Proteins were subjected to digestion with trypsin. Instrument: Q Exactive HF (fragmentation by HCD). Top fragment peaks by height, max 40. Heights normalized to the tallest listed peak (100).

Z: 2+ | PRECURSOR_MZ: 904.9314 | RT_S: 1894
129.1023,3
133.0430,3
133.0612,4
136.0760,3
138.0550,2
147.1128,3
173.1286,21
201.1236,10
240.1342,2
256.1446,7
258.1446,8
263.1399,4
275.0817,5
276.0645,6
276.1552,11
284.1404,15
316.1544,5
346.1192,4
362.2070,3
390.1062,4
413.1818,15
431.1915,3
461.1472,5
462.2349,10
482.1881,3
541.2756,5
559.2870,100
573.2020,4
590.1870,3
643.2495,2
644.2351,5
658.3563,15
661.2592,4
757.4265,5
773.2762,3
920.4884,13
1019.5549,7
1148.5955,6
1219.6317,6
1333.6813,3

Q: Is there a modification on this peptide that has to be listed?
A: Yes - carbamidomethylation on C4.

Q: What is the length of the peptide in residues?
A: Residue count: 15.

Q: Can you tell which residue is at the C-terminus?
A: Residue: lysine (K).

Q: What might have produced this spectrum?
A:
  SLDC(cam)NAEVYVVPWEK, firm

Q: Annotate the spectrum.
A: 559.2870 is y4; 173.1286 is a2; 413.1818 is internal-PWE; 658.3563 is y5; 284.1404 is internal-PW; 920.4884 is y7; 276.1552 is y2; 201.1236 is b2; 462.2349 is y3; 258.1446 is y2-H2O; 1019.5549 is y8; 256.1446 is internal-PW-CO; 1148.5955 is y9; 276.0645 is internal-DC(cam); 1219.6317 is y10; 461.1472 is internal-DC(cam)NA; 275.0817 is internal-C(cam)N; 644.2351 is b6-NH3; 541.2756 is y4-H2O; 757.4265 is y6; 661.2592 is b6; 390.1062 is internal-DC(cam)N; 263.1399 is internal-VY; 573.2020 is b5-NH3; 346.1192 is internal-C(cam)NA; 133.0430 is imm(C(cam)); 773.2762 is b7-NH3; 147.1128 is y1; 129.1023 is y1-H2O; 1333.6813 is y11; 136.0760 is imm(Y); 362.2070 is internal-VYV; 643.2495 is b6-H2O